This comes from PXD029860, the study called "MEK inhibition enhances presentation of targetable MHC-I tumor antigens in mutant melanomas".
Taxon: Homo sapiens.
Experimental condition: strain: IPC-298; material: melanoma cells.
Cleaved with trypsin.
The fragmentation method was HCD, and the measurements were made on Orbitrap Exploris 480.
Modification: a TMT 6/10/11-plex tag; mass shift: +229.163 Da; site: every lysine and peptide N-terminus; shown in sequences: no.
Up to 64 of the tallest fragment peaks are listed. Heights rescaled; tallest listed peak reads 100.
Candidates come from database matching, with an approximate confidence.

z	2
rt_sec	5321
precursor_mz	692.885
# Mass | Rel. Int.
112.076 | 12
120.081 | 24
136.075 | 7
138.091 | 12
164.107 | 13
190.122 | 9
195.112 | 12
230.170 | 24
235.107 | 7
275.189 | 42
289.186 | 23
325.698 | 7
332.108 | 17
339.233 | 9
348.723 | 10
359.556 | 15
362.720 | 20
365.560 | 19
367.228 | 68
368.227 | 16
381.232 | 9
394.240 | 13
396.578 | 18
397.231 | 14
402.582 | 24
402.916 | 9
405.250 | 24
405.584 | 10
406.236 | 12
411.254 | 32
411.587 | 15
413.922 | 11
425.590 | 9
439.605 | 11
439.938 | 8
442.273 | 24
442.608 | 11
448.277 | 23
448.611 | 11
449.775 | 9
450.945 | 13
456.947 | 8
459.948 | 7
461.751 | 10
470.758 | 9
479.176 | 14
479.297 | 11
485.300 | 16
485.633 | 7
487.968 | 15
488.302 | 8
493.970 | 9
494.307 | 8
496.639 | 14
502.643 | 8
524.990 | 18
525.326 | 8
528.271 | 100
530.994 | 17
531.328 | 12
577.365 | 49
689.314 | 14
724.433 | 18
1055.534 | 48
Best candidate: HPLFSEDVVL 0.98
Mods: only the fixed ones
Formula: C62[13C]4H102N13[15N]O18
Monoisotopic mass: 1383.7601 Da
Intensity explained: 39%
Cleavage: one end was not made by the enzyme
Matched peaks: 120.08 F immonium | 230.17 cleaved tag | 332.11 internal-SED | 339.23 a1 | 367.23 b1 | 397.23 b5-H2O^2+ | 406.24 b5^2+ | 461.75 b6-H2O^2+ | 470.76 b6^2+ | 479.18 internal-FSED | 528.27 b7^2+ | 577.37 b3 | 689.31 internal-PLFSED | 724.43 b4 | 1055.53 b7